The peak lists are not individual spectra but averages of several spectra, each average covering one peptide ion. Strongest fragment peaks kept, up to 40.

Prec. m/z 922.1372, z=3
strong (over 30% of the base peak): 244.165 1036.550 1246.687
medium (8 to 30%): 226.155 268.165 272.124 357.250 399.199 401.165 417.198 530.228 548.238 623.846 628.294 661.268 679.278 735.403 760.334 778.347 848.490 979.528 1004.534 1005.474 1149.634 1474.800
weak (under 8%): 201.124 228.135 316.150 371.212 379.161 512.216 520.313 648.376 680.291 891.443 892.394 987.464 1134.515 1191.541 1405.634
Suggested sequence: SVETMMVNLEGVDIPLGMISQYLPK, 99%
Intensity explained: 91%; Bonds covered: 21 of 24; Species: Escherichia coli; Residues whose order the peaks leave open: S1-E3, P24-K25
Peak annotations: 1246.687 (y11); 244.165 (y2); 1036.550 (y9); 735.403 (y6); 623.846 (y11++); 268.165 (PLG internal); 530.228 (b5-H2O); 848.490 (y7); 1005.474 (b9); 1149.634 (y10); 760.334 (b7-H2O); 661.268 (b6-H2O); 679.278 (b6); 357.250 (y3); 778.347 (b7); 979.528 (y8); 417.198 (b4); 548.238 (b5); 272.124 (GVD internal); 1474.800 (y13); 401.165 (EGVD internal); 226.155 (y2-H2O); 379.161 (SQY internal); 201.124 (IS internal); 680.291 (b6 isotope); 316.150 (b3); 228.135 (NL internal); 1405.634 (b13); 648.376 (y5); 892.394 (b8); 520.313 (y4); 987.464 (b9-H2O); 1134.515 (b10); 1191.541 (b11)

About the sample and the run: Sample species: Escherichia coli. Note that fragmentation was by HCD.